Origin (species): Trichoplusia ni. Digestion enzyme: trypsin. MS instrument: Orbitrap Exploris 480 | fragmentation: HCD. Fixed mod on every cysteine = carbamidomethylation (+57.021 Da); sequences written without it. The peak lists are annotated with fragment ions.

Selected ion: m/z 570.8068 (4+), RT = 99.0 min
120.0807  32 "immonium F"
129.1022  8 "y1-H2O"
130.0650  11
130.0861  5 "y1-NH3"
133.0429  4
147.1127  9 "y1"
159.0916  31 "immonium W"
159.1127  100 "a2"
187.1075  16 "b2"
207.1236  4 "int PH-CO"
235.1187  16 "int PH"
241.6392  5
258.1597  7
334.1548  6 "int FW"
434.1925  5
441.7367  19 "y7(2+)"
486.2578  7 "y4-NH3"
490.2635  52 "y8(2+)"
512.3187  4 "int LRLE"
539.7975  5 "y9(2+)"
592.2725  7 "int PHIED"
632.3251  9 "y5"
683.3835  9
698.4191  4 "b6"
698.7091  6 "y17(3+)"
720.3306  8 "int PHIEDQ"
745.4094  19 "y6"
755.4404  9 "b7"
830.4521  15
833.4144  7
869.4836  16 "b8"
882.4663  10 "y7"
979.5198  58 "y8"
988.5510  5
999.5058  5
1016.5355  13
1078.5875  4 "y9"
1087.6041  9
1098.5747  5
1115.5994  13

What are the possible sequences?
SVLRLEGNFWVPHIEDQLK
Estimated confidence: 99%